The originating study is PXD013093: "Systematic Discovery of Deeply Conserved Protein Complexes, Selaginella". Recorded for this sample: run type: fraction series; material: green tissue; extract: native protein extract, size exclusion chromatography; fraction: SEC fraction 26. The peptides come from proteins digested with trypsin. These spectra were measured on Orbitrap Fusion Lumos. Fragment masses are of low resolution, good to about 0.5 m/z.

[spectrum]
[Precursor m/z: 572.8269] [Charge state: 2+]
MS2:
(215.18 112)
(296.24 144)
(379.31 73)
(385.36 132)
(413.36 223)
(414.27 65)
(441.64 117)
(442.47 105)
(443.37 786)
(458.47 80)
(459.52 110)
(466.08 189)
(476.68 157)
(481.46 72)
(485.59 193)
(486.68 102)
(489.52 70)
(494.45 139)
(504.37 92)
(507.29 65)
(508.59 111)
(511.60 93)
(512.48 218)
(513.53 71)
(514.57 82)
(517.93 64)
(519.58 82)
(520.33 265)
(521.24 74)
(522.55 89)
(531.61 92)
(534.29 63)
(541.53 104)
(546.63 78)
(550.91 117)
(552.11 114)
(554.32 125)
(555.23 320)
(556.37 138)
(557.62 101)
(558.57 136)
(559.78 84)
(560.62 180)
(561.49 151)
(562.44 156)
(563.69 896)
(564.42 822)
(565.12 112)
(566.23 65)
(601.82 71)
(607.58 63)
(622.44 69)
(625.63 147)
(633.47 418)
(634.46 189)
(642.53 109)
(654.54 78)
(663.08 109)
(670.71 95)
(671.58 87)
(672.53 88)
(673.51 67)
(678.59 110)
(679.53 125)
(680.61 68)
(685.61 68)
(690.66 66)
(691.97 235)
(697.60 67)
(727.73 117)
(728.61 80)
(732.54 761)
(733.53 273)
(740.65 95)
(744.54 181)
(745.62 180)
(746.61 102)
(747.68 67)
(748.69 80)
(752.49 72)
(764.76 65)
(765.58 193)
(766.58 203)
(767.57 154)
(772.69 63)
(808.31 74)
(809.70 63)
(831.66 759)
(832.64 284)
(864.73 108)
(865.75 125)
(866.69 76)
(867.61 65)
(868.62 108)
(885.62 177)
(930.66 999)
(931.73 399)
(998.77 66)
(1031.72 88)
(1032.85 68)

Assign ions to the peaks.
520.33 y4
633.47 y5 +I
732.54 y6 +V
831.66 y7 +V
930.66 y8 +V
466.08 y8++
1031.72 y9 +T
215.18 b2 +IT
413.36 b4 +VV
512.48 b5 +V
625.63 b6 +I
740.65 b7 +D
998.77 b9 +EE
296.24 b3-H2O
494.45 b5-H2O
607.58 b6-H2O
385.36 a4
563.69 parent-H2O++
414.27 b4 iso1
513.53 b5 iso1
521.24 y4 iso1
634.46 y5 iso1
733.53 y6 iso1
832.64 y7 iso1
931.73 y8 iso1
1032.85 y9 iso1

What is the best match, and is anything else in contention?
ITVVVIDEEK (very strong, 99%)

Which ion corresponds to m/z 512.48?
The peak at m/z 512.48 is assigned to b5, which represents the first 5 residues (ITVVV), charge 1+.

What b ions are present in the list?
b2, b4, b5, b6, b7 and b9.